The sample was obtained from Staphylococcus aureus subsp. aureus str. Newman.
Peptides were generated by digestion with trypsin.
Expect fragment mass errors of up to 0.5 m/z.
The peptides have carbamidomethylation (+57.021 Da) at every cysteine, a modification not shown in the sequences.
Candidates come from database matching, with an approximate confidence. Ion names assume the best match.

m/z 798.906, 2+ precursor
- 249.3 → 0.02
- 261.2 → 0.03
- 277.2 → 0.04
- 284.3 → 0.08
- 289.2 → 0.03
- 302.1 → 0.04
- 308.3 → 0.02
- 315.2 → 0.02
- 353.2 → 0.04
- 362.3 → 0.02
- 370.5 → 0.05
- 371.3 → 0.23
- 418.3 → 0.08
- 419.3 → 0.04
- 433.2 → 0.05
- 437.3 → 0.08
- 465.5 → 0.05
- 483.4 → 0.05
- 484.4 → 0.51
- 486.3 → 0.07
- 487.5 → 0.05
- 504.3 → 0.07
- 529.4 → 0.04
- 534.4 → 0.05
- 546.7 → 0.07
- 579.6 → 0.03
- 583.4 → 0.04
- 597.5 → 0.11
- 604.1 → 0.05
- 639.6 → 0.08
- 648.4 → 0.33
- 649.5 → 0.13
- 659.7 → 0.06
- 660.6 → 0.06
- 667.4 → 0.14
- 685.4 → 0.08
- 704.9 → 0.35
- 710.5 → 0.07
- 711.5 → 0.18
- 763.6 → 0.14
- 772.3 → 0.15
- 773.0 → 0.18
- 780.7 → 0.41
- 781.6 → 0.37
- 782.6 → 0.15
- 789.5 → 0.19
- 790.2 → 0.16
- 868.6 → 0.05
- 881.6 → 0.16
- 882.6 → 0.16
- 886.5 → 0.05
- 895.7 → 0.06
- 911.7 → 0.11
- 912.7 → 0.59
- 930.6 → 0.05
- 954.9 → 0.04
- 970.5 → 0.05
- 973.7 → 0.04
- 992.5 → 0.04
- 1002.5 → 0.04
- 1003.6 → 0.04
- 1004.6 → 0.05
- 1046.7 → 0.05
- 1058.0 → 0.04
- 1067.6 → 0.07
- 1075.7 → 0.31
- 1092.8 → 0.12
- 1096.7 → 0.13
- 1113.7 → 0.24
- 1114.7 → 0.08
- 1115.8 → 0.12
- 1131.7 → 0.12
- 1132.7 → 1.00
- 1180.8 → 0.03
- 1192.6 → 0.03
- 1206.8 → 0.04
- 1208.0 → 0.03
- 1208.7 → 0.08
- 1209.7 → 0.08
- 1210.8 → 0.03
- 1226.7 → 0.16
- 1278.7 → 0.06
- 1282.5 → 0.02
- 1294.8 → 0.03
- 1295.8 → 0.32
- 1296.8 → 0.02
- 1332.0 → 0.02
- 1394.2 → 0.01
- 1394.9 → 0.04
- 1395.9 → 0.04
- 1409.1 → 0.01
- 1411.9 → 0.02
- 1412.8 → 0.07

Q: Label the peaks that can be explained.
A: 284.3 -> b3-18 | 353.2 -> y2-18 | 371.3 -> y2 | 437.3 -> a4 | 465.5 -> b4 | 484.4 -> y3 | 504.3 -> b5-18 | 579.6 -> y4-18 | 597.5 -> y4 | 639.6 -> y10-18^2 | 648.4 -> y10^2 | 667.4 -> b6-18 | 685.4 -> b6 | 704.9 -> y11^2 | 711.5 -> y5 | 790.2 -> p-18^2 | 868.6 -> b8-18 | 886.5 -> b8 | 895.7 -> y7-17 | 912.7 -> y7 | 1075.7 -> y8 | 1113.7 -> b10 | 1115.8 -> y9-17 | 1132.7 -> y9 | 1208.7 -> b11-18 | 1209.7 -> b11-17 | 1210.8 -> b11-17 iso1 | 1226.7 -> b11 | 1278.7 -> y10-17 | 1295.8 -> y10 | 1296.8 -> y10 iso1 | 1395.9 -> b12-17 | 1412.8 -> b12

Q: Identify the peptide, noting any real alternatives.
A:
1) STLYGYNSNIIWR[+10.0083] - 99%

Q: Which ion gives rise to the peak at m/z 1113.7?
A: mz=1113.7; ion=b10; description=the first 10 residues (STLYGYNSNI), charge 1+